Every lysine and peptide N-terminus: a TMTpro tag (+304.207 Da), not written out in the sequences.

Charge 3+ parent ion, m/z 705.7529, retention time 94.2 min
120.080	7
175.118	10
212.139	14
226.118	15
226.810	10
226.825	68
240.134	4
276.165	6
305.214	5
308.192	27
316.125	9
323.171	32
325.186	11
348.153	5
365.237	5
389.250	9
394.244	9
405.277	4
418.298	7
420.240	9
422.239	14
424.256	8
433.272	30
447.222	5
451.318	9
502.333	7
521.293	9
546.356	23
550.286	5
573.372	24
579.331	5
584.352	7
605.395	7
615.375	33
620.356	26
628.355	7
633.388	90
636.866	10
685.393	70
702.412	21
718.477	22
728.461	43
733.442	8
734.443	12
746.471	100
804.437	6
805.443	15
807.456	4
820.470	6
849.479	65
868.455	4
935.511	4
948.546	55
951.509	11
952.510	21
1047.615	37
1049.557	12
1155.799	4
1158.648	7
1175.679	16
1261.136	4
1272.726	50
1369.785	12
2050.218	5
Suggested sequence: QLSLPPQVVFEAILTR, probability 99%
PTMs: only the fixed ones
Elemental formula: C92[13C]7H164N22[15N]2O26
Explained intensity: 72%
Backbone bonds with an ion: 15 of 15
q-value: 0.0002
Fragment annotation: y1 at 175.12; y2 at 276.17; y3 at 389.25; y4 at 502.33; y5 at 573.37; y6 at 702.41; y7 at 849.48; y8 at 948.55; y9 at 1047.62; y10 at 1175.68; y11 at 1272.73; y11++ at 636.87; y12 at 1369.79; y12++ at 685.39; b1 at 433.27; b2 at 546.36; b3 at 633.39; b4 at 746.47; y10-NH3 at 1158.65; y10-H2O++ at 579.33; y11-NH3++ at 628.36; b3-H2O at 615.38; b4-H2O at 728.46; a1 at 405.28; a3 at 605.40; a4 at 718.48; int(PQ) at 226.12; int(PPQ) at 323.17; int(PQV) at 325.19; int(FEA) at 348.15; int(PPQV) at 422.24; int(PQVV) at 424.26; int(VFEA) at 447.22; immonium F at 120.08; intact tag at 305.21
Apparently also in the isolation window: DTVLSGGNIFAALMTAAR [z=3] - b3 at 620.36; b4 at 733.44; y8 at 804.44; b5 at 820.47; y9 at 951.51

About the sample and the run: Peptides were generated by digestion with trypsin. Run on Orbitrap Fusion Lumos.